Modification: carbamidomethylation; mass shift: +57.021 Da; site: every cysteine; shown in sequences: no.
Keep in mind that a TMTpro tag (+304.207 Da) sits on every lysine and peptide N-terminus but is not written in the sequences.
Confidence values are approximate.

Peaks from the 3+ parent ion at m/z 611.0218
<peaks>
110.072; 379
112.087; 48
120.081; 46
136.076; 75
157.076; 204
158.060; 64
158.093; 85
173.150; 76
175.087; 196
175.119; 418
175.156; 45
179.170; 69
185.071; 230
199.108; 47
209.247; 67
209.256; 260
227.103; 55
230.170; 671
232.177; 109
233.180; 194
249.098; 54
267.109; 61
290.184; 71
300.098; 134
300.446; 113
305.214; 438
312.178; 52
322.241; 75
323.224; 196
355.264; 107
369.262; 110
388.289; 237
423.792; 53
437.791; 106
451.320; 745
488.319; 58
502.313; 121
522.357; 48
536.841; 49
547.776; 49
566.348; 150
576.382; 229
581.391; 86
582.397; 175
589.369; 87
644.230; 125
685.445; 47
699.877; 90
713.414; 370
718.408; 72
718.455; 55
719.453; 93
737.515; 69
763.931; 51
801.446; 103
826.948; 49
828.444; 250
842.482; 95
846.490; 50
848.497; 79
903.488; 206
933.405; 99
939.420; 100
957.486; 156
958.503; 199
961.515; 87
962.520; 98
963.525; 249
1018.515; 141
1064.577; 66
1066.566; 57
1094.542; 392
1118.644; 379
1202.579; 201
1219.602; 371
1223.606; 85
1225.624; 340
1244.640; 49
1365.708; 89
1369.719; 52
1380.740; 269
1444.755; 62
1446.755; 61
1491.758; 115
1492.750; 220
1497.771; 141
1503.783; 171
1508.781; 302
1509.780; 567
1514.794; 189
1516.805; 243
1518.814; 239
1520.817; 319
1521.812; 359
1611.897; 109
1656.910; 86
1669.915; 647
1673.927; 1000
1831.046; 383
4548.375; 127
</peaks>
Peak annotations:
* 451.320 = y1
* 305.214 = tag ion
* 1094.542 = y6
* 1831.046 = prec
* 110.072 = imm(H)
* 1118.644 = b4
* 713.414 = y3
* 1380.740 = b6
* 828.444 = y4
* 957.486 = y5
* 566.348 = y2
* 502.313 = b3++
* 369.262 = b1++
* 437.791 = b2++
* 737.515 = b1
* 547.776 = y6++
* 120.081 = imm(F)
First choice: KHEDFDK, confident, 99%
Modifications: only the fixed ones
Formula: C64[13C]21H134N14[15N]6O23
Mass error: -1.2 ppm
Intensity explained: 25%
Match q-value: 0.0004
From protein: Spectrin alpha chain, non-erythrocytic 1 (SPTAN1, Q13813)
Residues: 1486-1492
Organism: Homo sapiens
Precursor neutral mass: 1830.044 Da

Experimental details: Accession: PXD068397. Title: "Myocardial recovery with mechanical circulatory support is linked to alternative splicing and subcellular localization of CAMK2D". organism=Homo sapiens. Digestion of the proteins employed trypsin. MS used: Q Exactive HF-X. Where isotope peaks gave a fragment's charge, it was converted to its singly charged m/z.